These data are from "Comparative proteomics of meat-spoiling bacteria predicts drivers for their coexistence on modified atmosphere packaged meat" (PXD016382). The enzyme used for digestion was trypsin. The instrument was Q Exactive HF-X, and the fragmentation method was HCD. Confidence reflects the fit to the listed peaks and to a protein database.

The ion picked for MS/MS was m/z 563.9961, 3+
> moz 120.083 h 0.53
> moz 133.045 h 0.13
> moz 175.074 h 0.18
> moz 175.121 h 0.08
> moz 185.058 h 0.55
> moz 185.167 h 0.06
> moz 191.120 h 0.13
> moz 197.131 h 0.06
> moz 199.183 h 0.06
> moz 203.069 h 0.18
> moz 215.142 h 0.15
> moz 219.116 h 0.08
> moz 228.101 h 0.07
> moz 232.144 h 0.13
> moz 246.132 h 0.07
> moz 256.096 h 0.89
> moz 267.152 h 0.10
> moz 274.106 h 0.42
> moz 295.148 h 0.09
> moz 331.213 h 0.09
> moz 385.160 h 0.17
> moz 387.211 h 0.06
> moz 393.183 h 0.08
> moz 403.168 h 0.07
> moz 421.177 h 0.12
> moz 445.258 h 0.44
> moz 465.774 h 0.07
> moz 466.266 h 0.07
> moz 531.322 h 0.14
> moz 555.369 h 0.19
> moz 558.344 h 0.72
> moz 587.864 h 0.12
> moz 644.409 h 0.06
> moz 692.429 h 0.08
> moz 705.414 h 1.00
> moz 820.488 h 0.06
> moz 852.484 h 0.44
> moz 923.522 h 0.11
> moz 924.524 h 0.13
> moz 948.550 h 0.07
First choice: ELC(cam)LLIQQHPGLLR
Chance of being right: 0.99
Molecular formula: C75H128N22O20S; Calculated mass: 1688.9396 Da; Error: +15.9 ppm; Matched intensity: 22%; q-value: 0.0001; Protein: Global transcriptional regulator Spx (spxA, A0A1D2L8A5); Residues: 78-91
Peak identities:
175.121 → y1+
555.369 → y5+
692.429 → y6+
820.488 → y7+
948.550 → y8+
531.322 → y9++
587.864 → y10++
644.409 → y11++
403.168 → b3+
466.266 → y8-NH3++
385.160 → b3-H2O+
852.484 → b7-H2O+
215.142 → a2+
133.045 → C(cam) immonium
Likely co-fragmented peptide: DSAFFINVGR (2+, m/z 563.30): b2+ 203.069, y2+ 232.144, b3+ 274.106, y3+ 331.213, b4+ 421.177, y4+ 445.258, y5+ 558.344, y6+ 705.414, y8+ 923.522